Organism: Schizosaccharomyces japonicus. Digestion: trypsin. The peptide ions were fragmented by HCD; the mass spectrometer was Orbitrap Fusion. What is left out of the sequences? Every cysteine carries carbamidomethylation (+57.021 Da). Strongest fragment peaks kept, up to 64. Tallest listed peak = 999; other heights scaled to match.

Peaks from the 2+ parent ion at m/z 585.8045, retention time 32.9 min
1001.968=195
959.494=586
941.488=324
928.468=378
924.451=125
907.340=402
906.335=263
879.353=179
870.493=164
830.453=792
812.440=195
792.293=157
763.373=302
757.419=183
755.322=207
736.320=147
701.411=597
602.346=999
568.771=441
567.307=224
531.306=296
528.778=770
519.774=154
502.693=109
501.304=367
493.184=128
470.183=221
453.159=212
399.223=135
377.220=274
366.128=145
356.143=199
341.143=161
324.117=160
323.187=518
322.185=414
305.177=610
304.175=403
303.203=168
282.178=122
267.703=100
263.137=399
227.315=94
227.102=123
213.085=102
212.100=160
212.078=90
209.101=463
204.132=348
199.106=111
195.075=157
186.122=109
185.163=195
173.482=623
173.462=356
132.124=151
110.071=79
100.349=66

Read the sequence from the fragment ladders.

The precursor appears at m/z 585.8045 with charge 2+; its neutral mass is 1169.594 Da.

Reading the y ions from the C-terminus, with water plus a proton (19.018) as the start:
y2 204.132: +185.114 = a gap consistent with G + K
y3 303.203: +99.071 = V
y5 531.306: +228.103 = a gap consistent with D + L/I, or E + V, or M + P, or N + N
y6 602.346: +71.040 = A
y7 701.411: +99.065 = V
y8 830.453: +129.042 = E
y9 959.494: +129.041 = E
MH+ minus the last y ion: 211.11 = a gap consistent with N + P

b ladder, read from the N-terminal end, beginning with a proton (1.007):
b2 212.100: +211.093 = a gap consistent with N + P
b3 341.143: +129.043 = E
b4 470.183: +129.040 = E
b? 755.322: +285.139 = a gap consistent with E + R, or V + W

The complement of y 531.306 lies 115.02 from b 755.322: D
The complement of y 303.203 lies 113.08 from b 755.322: L/I

From these steps alone: [gap 211.093]EEVADLV[gap 185.114]. Each L may be isoleucine.

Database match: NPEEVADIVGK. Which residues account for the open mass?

211.093: NP, 211.096 by calculation
185.114: GK, 185.116 by calculation
The whole peptide comes to 1169.593 Da, against 1169.594 measured.

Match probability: 99%
Peak labels:
  204.132 y2
  303.203 y3
  531.306 y5
  602.346 y6
  701.411 y7
  830.453 y8
  959.494 y9
  528.778 y10²⁺
  212.100 b2
  341.143 b3
  470.183 b4
  755.322 b7
  186.122 y2-H2O
  812.440 y8-H2O
  941.488 y9-H2O
  519.774 y10-H2O²⁺
  195.075 b2-NH3
  324.117 b3-NH3
  453.159 b4-NH3
  199.106 int. PE-CO
  227.102 int. PE
  356.143 int. PEE
  399.223 int. VADI